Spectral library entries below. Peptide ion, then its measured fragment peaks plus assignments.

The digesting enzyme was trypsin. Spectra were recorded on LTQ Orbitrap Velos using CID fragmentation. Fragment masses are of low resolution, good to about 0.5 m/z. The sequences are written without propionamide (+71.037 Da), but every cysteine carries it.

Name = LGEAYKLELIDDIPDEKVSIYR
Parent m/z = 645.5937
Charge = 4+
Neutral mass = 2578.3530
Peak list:
    429.4,4
    447.7,5
    448.4,3
    484.3,5
    495.7,3
    509.6,8 "b9(2+)"
    516.4,3
    521.9,9 "y13(3+)"
    532.5,5
    534.3,4 "b5"
    538.4,4 "y4"
    551.7,4
    554.0,43 "y9(2+)"
    555.1,7
    558.6,4
    559.5,6
    565.7,4
    566.5,4
    597.5,3
    599.4,4
    610.6,22 "y10(2+)"
    617.1,3
    618.4,3
    620.5,4
    623.7,9 "b11(2+)"
    624.6,4
    627.5,11
    628.4,12
    629.4,3
    633.8,8
    634.6,3
    636.6,13
    637.4,6
    668.1,22 "y11(2+)"
    669.1,4
    681.1,13 "b12(2+)"
    682.9,4
    683.5,3
    725.6,100 "y12(2+)"
    726.5,20
    737.5,32 "b13(2+)"
    738.3,3
    761.1,43 "y19(3+)"
    762.0,5
    763.0,3
    777.6,4
    782.2,33 "y13(2+)"
    783.1,7
    796.7,4
    798.2,7
    804.2,61 "y20(3+)"
    817.1,4
    823.2,90 "y21(3+)"
    829.6,3
    836.7,9
    837.5,7
    838.7,13 "y14(2+)"
    839.7,4
    850.8,8
    861.3,9
    904.5,9 "b8"
    911.7,5
    1017.6,16 "b9"
    1018.6,8 "b9 iso1"
ID confidence: 99%

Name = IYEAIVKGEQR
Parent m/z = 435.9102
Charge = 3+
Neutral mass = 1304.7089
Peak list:
    136.1,4 "imm(Y)"
    171.1,1
    233.1,2
    249.2,14 "a2"
    250.2,2
    261.1,3
    277.2,7 "b2"
    278.1,11
    279.1,1
    300.0,1
    303.3,2 "y2"
    358.9,2 "y6(2+)"
    371.8,2
    406.2,1
    413.2,2
    415.4,3 "y7(2+)"
    418.5,3
    425.3,5
    426.5,5
    427.4,17
    446.3,9
    447.3,2
    450.9,12 "y8(2+)"
    457.3,3
    489.3,2 "y4"
    506.5,7
    515.5,100 "y9(2+)"
    516.4,2
    543.4,1
    570.5,1
    593.3,22
    594.4,6
    597.0,69 "y10(2+)"
    597.9,1
    614.5,1
    699.6,2
    707.4,3
    724.5,1
    756.5,2
ID confidence: 99%

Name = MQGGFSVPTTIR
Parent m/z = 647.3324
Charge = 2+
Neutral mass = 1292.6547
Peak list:
    260.0,8 "b2"
    274.1,14
    317.0,4 "b3"
    389.2,6 "y3"
    408.2,9
    426.2,9
    497.4,9
    504.2,4 "b5-NH3"
    511.2,15
    520.2,13
    521.2,9 "b5"
    529.3,4
    539.3,15
    540.3,4
    541.4,8
    542.2,6
    553.6,5
    557.2,11
    572.9,6
    581.8,9 "y11(2+)"
    587.3,100 "y5"
    588.3,5 "y5 iso1"
    608.2,6 "b6"
    626.3,7
    628.6,9
    629.6,35
    630.4,11
    635.3,7
    637.9,45 "parent-H2O(2+)"
    639.0,6
    661.3,7
    672.3,4
    679.2,4
    686.4,16 "y6"
    689.3,11 "b7-H2O"
    690.3,6
    707.3,21 "b7"
    736.3,74
    737.3,26
    738.4,5
    743.6,5
    751.4,6
    752.5,7
    755.6,4
    773.5,41 "y7"
    774.5,7 "y7 iso1"
    800.1,7
    849.4,9
    850.4,4
    851.7,7
    852.6,5
    856.7,14
    906.5,20
    907.5,9
    920.6,13 "y8"
    921.6,4 "y8 iso1"
    977.6,9 "y9"
    993.5,28
    994.6,10
    1000.4,5
    1019.4,13
    1020.4,6
    1034.5,68 "y10"
    1035.6,19 "y10 iso1"
ID confidence: 99%

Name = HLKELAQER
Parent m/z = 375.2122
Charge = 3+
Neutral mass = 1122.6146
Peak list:
    129.0,7
    175.1,24 "y1"
    243.3,6
    245.5,9
    246.2,5
    251.1,12 "b2"
    252.2,7
    254.4,10
    258.3,9
    260.2,8
    285.1,10
    297.2,28
    302.4,6
    303.1,8
    304.1,12 "y2"
    311.3,27 "b5(2+)"
    315.1,21
    317.3,6
    331.2,14
    332.9,50
    339.2,6
    340.2,12
    343.4,6
    346.0,7
    347.0,20 "b6(2+)"
    347.9,6
    354.6,6
    355.5,7
    356.5,6
    357.3,37
    358.3,28
    359.1,100
    360.1,7
    361.3,9 "b3-H2O"
    363.6,9
    364.4,6
    366.0,49
    366.9,33
    369.3,49 "parent-H2O(3+)"
    370.0,6
    402.4,6
    415.3,6
    432.3,43 "y3"
    433.5,13 "y3 iso1"
    437.4,13 "y7(2+)"
    450.3,6
    452.7,6
    454.3,7
    456.4,6
    462.4,6
    475.6,7
    476.4,9
    485.4,5
    490.4,8
    493.9,39 "y8(2+)"
    498.9,21
    503.3,36 "y4"
    504.4,12 "y4 iso1"
    518.4,6
    602.4,6
    603.5,7
    616.4,8 "y5"
    617.5,7
    621.5,6 "b5"
ID confidence: 99%